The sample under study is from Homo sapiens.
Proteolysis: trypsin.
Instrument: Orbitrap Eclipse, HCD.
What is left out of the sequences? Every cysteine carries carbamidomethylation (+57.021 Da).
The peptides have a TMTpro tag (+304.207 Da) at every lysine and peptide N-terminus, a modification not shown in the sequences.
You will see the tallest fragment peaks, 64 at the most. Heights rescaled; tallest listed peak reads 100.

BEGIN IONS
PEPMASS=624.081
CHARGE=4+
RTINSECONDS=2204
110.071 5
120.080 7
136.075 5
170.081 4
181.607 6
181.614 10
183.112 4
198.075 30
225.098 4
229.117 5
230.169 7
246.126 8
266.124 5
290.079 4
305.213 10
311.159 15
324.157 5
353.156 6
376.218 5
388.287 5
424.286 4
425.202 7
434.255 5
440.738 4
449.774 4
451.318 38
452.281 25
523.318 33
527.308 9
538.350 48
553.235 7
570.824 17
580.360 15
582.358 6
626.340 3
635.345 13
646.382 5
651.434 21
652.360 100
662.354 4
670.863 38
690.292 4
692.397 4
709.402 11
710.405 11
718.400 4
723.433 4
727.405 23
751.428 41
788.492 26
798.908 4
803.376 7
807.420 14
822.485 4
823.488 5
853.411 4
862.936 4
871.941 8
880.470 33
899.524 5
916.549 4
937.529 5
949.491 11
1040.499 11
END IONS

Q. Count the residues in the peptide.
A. Its length is 16 residues.

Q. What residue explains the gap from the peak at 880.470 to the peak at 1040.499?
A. Gap 160.029: cysteine (C) with carbamidomethylation, residue mass 160.031.

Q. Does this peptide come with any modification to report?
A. Nope.

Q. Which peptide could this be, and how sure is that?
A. FAEVECLAESHQHLSK (99%)

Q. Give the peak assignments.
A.
110.071 immonium H
120.080 immonium F
225.098 int(SH)
229.117 int(EV)
266.124 int(HQ)
290.079 int(EC)
305.213 cleaved tag
353.156 int(SHQ)
424.286 a1
449.774 y5-18(2+)
451.318 y1
452.281 b1
523.318 b2
527.308 y6(2+)
538.350 y2
570.824 y7(2+)
626.340 y8-18(2+)
635.345 y8(2+)
651.434 y3
652.360 b3
662.354 y9-17(2+)
670.863 y9(2+)
718.400 y10-18(2+)
723.433 a4
727.405 y10(2+)
751.428 b4
788.492 y4
798.908 y11-17(2+)
807.420 y11(2+)
853.411 b12(2+)
862.936 y12-18(2+)
871.941 y12(2+)
880.470 b5
899.524 y5-17
916.549 y5
1040.499 b6